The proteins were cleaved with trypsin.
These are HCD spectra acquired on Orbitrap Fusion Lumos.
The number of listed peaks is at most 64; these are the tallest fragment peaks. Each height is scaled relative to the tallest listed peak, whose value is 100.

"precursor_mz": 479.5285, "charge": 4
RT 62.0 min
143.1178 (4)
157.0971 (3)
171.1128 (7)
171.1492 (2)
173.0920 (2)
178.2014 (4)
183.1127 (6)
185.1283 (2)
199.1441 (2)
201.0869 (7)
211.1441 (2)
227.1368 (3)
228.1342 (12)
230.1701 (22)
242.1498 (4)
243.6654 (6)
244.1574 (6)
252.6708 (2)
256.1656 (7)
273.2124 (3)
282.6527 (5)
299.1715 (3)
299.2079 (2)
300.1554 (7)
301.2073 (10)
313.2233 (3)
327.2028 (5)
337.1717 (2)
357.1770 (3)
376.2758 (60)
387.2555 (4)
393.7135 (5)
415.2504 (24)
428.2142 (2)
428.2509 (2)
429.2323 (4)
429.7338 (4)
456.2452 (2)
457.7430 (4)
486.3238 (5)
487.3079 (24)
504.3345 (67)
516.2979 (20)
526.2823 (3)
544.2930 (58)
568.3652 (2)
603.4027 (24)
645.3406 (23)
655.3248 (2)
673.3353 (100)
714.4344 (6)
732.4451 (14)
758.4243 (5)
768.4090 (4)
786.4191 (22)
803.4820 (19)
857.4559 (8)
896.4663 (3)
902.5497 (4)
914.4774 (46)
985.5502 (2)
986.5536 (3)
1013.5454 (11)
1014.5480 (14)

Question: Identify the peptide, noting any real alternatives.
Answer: [TMT6plex]-ANEELAGVVAEVQK[TMT6plex]
Confidence: high, 99%

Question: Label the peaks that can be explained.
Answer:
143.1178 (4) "VA-CO internal"
157.0971 (3) "GV internal"
171.1128 (7) "VA internal"
171.1492 (2) "VV-CO internal"
173.0920 (2) "AE-CO internal"
178.2014 (4) "unassigned"
183.1127 (6) "unassigned"
185.1283 (2) "LA internal"
199.1441 (2) "VV internal"
201.0869 (7) "AE internal"
211.1441 (2) "unassigned"
227.1368 (3) "unassigned"
228.1342 (12) "VQ internal"
230.1701 (22) "cleaved tag"
242.1498 (4) "LAG internal"
243.6654 (6) "unassigned"
244.1574 (6) "y2-NH3^2"
252.6708 (2) "y2^2"
256.1656 (7) "GVV internal"
273.2124 (3) "a1"
282.6527 (5) "unassigned"
299.1715 (3) "unassigned"
299.2079 (2) "unassigned"
300.1554 (7) "VAE internal"
301.2073 (10) "b1"
313.2233 (3) "unassigned"
327.2028 (5) "AGVV internal"
337.1717 (2) "unassigned"
357.1770 (3) "EVQ internal"
376.2758 (60) "y1"
387.2555 (4) "a2"
393.7135 (5) "unassigned"
415.2504 (24) "b2"
428.2142 (2) "AEVQ internal"
428.2509 (2) "unassigned"
429.2323 (4) "unassigned"
429.7338 (4) "unassigned"
456.2452 (2) "unassigned"
457.7430 (4) "unassigned"
486.3238 (5) "y2-H2O"
487.3079 (24) "y2-NH3"
504.3345 (67) "y2"
516.2979 (20) "a3"
526.2823 (3) "b3-H2O"
544.2930 (58) "b3"
568.3652 (2) "unassigned"
603.4027 (24) "y3"
645.3406 (23) "a4"
655.3248 (2) "b4-H2O"
673.3353 (100) "b4"
714.4344 (6) "y4-H2O"
732.4451 (14) "y4"
758.4243 (5) "a5"
768.4090 (4) "b5-H2O"
786.4191 (22) "b5"
803.4820 (19) "y5"
857.4559 (8) "b6"
896.4663 (3) "b7-H2O"
902.5497 (4) "y6"
914.4774 (46) "b7"
985.5502 (2) "a8"
986.5536 (3) "unassigned"
1013.5454 (11) "b8"
1014.5480 (14) "unassigned"